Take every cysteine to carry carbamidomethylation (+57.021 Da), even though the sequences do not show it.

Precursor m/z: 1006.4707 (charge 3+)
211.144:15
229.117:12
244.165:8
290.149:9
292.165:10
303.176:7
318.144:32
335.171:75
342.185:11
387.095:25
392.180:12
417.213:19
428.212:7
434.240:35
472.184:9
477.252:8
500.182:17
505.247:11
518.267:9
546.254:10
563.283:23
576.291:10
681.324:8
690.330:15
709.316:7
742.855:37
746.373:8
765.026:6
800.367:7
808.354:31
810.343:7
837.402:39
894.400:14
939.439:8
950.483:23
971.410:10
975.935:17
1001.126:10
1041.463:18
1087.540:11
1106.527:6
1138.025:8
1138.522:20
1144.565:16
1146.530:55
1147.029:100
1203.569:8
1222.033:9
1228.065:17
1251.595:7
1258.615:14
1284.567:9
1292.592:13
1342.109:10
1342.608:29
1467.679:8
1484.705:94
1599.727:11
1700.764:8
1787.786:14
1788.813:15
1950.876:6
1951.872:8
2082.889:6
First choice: [Carbamyl]-YKVEYPIMYSTDPENGHIFNCIQR
Reliability: 99%
Alternative assignments: none found
Mods: carbamylation on the N-terminus | Calculated mass: 3016.3848 Da | Bonds covered: 18 of 23 | Species: Homo sapiens | Observed mass: 3016.390 Da
Annotated peaks: {"211.144": "PI internal", "229.117": "VE internal", "303.176": "y2", "318.144": "b2-17", "335.171": "b2", "342.185": "PIM internal", "392.180": "VEY internal", "417.213": "b3-17", "434.240": "b3", "505.247": "YPIM internal", "546.254": "b4-17", "563.283": "b4", "576.291": "y4", "690.330": "y5", "709.316": "b5-17", "742.855": "y12(2+)", "800.367": "y13(2+)", "837.402": "y6", "894.400": "y15(2+)", "950.483": "y7", "975.935": "y16(2+)", "1041.463": "y17(2+)", "1087.540": "y8", "1138.025": "y19-17(2+)", "1138.522": "y19-17(2+) M+1", "1144.565": "y9", "1146.530": "y19(2+)", "1147.029": "y19(2+) M+1", "1228.065": "y20(2+)", "1258.615": "y10", "1292.592": "y21(2+)", "1342.109": "y22(2+)", "1342.608": "y22(2+) M+1", "1467.679": "y12-17", "1484.705": "y12", "1599.727": "y13", "1700.764": "y14", "1787.786": "y15", "1950.876": "y16", "1951.872": "y16 M+1"}

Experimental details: Sample origin: Homo sapiens. Recorded for this sample: strain: LoVo. The proteins underwent trypsin digestion. How were the ions fragmented? By HCD.